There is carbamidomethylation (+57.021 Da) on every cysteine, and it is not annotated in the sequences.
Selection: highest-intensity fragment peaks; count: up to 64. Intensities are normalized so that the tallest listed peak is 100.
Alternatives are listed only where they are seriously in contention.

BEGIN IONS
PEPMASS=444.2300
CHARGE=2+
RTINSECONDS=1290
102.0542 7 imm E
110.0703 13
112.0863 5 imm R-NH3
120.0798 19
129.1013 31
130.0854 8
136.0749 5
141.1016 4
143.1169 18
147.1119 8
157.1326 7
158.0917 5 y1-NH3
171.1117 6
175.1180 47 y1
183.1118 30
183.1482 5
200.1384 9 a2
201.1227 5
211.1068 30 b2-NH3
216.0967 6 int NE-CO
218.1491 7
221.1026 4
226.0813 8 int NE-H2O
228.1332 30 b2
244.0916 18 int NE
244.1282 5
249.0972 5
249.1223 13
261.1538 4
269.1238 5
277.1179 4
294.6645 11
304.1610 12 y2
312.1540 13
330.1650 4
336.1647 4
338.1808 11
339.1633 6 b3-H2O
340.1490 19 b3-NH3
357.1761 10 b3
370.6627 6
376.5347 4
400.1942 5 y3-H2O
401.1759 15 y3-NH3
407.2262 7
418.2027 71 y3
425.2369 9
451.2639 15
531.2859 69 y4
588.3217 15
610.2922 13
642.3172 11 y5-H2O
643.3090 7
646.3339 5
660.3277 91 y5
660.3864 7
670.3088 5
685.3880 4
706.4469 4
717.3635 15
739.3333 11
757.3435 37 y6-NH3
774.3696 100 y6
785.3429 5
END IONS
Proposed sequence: LNEINER
Match probability: 65%
Also possible: LNELNER, probability 30%
The I/L forms fit the peaks equally well.

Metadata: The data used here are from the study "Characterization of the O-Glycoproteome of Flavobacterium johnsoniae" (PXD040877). Sample from Flavobacterium johnsoniae UW101. Conditions of this sample: strain: UW101; material: soluble fraction; extract: SDS-PAGE gel bands, trypsin digest. Proteolytic enzyme: trypsin. Run on Orbitrap Fusion Lumos.